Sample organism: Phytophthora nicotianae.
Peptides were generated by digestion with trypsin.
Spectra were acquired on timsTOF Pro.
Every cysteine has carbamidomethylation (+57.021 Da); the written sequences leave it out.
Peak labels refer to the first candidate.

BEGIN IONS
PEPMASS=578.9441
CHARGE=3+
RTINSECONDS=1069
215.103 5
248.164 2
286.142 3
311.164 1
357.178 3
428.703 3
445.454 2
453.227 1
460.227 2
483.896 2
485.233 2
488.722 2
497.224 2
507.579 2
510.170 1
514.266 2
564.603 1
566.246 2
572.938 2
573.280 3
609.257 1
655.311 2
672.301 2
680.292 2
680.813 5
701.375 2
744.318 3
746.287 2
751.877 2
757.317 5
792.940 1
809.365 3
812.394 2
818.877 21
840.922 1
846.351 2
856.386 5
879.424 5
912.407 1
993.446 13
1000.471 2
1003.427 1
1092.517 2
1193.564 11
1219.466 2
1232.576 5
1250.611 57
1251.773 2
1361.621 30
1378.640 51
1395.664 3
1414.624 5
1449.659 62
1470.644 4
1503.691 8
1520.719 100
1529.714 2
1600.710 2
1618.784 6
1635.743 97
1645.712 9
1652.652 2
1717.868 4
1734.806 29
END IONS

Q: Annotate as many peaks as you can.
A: 248.164 is y2; 757.317 is y6; 856.386 is y7; 428.703 is y7²⁺; 993.446 is y8; 497.224 is y8²⁺; 1092.517 is y9; 1193.564 is y10; 1378.640 is y12; 1449.659 is y13; 483.896 is y13³⁺; 1520.719 is y14; 507.579 is y14³⁺; 1635.743 is y15; 215.103 is b2; 286.142 is b3; 357.178 is b4; 485.233 is b5; 879.424 is b9; 488.722 is y8-NH3²⁺; 1232.576 is y11-H2O; 1361.621 is y12-NH3; 680.813 is y12-H2O²⁺; 1503.691 is y14-NH3; 809.365 is y15-H2O²⁺; 1470.644 is b14-NH3; 572.938 is p-H2O³⁺; 1734.806 is p

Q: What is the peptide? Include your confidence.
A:
  VN[+0.9840]AAQGTVHVCFSDTK | high, 98%